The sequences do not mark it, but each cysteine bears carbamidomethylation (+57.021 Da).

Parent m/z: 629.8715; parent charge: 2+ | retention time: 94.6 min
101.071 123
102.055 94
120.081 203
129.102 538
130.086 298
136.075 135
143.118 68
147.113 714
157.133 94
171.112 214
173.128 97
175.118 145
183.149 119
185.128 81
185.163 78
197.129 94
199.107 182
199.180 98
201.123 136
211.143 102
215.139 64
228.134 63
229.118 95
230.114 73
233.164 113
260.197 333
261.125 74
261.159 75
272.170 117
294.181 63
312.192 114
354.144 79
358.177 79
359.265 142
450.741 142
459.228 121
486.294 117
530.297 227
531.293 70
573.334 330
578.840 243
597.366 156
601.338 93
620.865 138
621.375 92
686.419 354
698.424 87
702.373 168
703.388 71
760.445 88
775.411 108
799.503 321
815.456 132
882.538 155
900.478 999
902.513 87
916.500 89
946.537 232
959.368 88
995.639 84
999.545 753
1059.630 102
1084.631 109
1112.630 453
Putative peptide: SLRDIISDVIK [secure, 99%]
Modified residues: none; Elemental formula: C55H99N15O18; Theoretical neutral mass: 1257.7293 Da; Precursor error: -0.6 ppm; Cleavages seen: 6 of 10; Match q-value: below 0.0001; Residues the ladder does not order: S1-L2, D4-I6, S7-D8
Annotation:
b8	900.478
b9	999.545
y1	147.113
y1-H2O	129.102
b10	1112.630
y2	260.197
y1-NH3	130.086
b8++	450.741
y3	359.265
parent-H2O++	620.865
b2	201.123
a10	1084.631
a2	173.128
y8	902.513
b6	698.424

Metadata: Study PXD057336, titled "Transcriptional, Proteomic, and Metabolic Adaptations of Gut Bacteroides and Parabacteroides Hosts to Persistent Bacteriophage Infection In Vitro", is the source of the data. The digesting enzyme was trypsin. Instrument: Orbitrap Exploris 480, HCD.